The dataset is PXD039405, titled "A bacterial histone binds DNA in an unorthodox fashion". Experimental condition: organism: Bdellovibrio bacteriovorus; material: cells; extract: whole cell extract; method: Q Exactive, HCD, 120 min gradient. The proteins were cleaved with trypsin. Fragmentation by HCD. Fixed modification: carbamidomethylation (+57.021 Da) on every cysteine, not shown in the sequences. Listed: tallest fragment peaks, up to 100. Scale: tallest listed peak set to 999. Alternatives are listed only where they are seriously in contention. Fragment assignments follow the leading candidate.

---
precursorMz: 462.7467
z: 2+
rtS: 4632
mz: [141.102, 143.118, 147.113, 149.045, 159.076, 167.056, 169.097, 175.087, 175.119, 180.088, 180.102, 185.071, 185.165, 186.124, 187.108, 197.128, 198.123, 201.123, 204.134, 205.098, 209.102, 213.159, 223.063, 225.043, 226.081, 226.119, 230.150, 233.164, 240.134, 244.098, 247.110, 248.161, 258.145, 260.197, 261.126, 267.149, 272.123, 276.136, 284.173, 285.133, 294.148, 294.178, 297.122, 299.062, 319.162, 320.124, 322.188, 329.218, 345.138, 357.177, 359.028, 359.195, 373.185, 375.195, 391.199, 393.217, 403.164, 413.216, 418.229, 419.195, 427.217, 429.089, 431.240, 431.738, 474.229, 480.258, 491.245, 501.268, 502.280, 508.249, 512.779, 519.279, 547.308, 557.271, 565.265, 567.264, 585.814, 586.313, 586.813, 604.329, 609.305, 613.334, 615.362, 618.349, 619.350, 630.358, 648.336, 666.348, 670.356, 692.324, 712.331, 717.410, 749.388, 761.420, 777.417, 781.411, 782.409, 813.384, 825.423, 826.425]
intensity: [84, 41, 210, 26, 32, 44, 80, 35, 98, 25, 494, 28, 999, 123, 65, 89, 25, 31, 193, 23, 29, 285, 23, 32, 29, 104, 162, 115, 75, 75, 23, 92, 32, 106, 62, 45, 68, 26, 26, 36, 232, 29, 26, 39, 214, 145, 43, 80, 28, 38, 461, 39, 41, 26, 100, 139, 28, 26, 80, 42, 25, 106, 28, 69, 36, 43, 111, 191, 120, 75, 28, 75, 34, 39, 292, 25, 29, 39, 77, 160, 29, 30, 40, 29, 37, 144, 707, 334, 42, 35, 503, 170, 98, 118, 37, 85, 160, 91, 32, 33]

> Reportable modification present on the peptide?
Yes, record oxidation on M7.

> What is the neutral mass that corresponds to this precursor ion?
Using (m/z − 1.00728) × 2, the mass is 923.479 Da.

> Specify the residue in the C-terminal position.
Lysine, i.e. K.

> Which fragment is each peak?
147.113,y1 +K
294.148,y2 +M(+15.99)
393.217,y3 +V
508.249,y4 +D
565.265,y5 +G
712.331,y6 +F
825.423,y7 +L
413.216,y7^2+
213.159,b2 +VL
230.150,y2-CH4SO
276.136,y2-H2O
329.218,y3-CH4SO
501.268,y5-CH4SO
648.336,y6-CH4SO
761.420,y7-CH4SO
613.334,b6-H2O
185.165,a2
272.123,int GDV
320.124,int FGD
419.195,int FGDV
826.425,y7 13C

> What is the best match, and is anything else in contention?
1. VLFGDVM(+15.99)K | 0.99

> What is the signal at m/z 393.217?
The ion at m/z 393.217 is y3, corresponding to the last 3 residues (VMK), charge 1+.

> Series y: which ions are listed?
y1, y2, y3, y4, y5, y6 and y7.